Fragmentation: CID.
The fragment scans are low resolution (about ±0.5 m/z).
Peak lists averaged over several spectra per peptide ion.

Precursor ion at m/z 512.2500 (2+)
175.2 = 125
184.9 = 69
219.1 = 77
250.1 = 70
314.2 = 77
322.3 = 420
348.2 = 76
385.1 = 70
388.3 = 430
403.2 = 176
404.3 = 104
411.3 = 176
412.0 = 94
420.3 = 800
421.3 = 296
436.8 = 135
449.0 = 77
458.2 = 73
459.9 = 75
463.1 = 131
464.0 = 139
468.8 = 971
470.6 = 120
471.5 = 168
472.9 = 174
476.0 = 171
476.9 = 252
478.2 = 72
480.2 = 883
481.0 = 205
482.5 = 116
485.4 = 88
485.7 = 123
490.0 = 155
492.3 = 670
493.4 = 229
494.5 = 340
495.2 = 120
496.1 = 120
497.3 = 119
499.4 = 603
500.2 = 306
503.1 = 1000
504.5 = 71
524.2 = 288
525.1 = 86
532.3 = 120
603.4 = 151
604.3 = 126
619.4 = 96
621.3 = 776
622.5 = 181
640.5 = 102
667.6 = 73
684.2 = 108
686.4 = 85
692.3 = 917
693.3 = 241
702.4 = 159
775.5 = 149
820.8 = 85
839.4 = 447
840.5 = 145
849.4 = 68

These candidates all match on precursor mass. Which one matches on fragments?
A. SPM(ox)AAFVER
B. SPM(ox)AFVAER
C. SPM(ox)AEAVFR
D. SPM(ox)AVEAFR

Answer: C
Number of matched b and y ions: 9 for A, 9 for B, 15 for C and 11 for D.

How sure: 0.99
Peak labels:
175.2  y_1
322.3  y_2
421.3  y_3
492.3  y_4
621.3  y_5
692.3  y_6
839.4  y_7
420.3  y_7 2+
468.8  y_8 2+
403.2  b_4
532.3  b_5
702.4  b_7
849.4  b_8
459.9  y_8-H2O 2+
314.2  b_3-H2O
385.1  b_4-H2O
603.4  b_6 or y_5-H2O
503.1  parent-H2O 2+
493.4  y_4 iso1
693.3  y_6 iso1
840.5  y_7 iso1